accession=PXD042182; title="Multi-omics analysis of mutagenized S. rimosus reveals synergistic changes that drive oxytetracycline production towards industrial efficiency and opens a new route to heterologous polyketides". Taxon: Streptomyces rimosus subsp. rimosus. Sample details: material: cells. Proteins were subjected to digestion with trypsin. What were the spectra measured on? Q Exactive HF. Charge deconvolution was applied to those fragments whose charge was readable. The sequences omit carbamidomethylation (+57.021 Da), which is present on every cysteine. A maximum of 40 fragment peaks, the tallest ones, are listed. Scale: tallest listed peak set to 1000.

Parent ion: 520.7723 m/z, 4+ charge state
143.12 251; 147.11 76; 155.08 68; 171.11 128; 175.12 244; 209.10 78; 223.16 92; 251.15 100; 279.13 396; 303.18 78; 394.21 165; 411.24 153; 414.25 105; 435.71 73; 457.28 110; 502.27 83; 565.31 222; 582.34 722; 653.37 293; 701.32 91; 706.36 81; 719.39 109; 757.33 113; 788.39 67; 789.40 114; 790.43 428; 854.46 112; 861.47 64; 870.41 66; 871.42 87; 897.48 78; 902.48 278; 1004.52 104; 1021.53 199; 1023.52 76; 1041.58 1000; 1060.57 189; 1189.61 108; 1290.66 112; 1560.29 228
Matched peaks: [(155.08, "internal PG"), (175.12, "y1+"), (209.10, "internal AH"), (394.21, "b4-NH3+"), (411.24, "b4+"), (414.25, "y4+"), (502.27, "y11++"), (565.31, "b6+"), (582.34, "y6+"), (653.37, "y7+"), (719.39, "b8+"), (789.40, "b18-H2O++"), (790.43, "b9+"), (861.47, "y9+"), (1060.57, "y12+"), (1189.61, "y13+"), (1290.66, "b15+")]
Ranking: {"KPANPGPGATEGAAAHAPAPAAR": "high"}
PTMs: none | Calculated mass: 2079.0610 Da | Share of listed intensity explained: 46% | Taxon: Streptomyces rimosus